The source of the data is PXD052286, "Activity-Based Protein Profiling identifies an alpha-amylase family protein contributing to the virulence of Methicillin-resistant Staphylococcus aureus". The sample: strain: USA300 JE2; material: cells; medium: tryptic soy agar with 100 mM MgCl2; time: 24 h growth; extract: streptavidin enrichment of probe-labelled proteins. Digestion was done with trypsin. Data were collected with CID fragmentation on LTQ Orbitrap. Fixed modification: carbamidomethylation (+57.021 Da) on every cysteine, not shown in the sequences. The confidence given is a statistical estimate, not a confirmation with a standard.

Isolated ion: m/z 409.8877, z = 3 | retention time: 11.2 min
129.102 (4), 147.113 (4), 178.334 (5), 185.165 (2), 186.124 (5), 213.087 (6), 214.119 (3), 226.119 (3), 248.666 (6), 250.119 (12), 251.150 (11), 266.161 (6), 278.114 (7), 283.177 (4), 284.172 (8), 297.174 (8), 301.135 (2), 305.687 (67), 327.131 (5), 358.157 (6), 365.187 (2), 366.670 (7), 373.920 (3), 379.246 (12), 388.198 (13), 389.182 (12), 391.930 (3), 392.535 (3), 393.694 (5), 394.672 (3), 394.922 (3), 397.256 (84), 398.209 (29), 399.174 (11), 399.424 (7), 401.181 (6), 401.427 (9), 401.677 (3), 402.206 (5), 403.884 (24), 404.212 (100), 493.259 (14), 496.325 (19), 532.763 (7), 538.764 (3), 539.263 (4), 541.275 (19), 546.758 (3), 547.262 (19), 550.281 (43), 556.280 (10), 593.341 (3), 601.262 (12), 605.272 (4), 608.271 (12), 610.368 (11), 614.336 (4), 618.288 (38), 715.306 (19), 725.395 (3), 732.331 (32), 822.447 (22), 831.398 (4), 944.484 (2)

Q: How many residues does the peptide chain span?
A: Peptide length = 10 residues.

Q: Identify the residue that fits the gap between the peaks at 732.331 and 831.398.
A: Gap of 99.067 observed, consistent with residue mass 99.068 for valine (V).

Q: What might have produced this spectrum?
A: KNYPDNVIHK (0.99)

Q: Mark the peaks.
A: 129.10 = y1-H2O, 147.11 = y1, 186.12 = internal NV-CO, 213.09 = internal PD, 214.12 = internal NV, 226.12 = b2-NH3, 248.67 = y4^2, 250.12 = internal NY-CO, 251.15 = internal IH, 266.16 = y2-H2O, 278.11 = internal NY, 284.17 = y2, 297.17 = y5-NH3^2, 301.14 = b5-NH3^2, 305.69 = y5^2, 327.13 = internal PDN, 358.16 = b6-NH3^2, 366.67 = b6^2, 379.25 = y3-H2O, 388.20 = b3-H2O, 389.18 = b3-NH3, 397.26 = y3, 403.88 = precursor-H2O^3, 404.21 = precursor-NH3^3, 493.26 = y8^2, 496.33 = y4, 532.76 = b9-NH3^2, 541.28 = b9^2, 550.28 = y9^2, 593.34 = y5-NH3, 601.26 = b5-NH3, 610.37 = y5, 618.29 = b5, 715.31 = b6-NH3, 725.40 = y6, 732.33 = b6, 822.45 = y7, 831.40 = b7, 944.48 = b8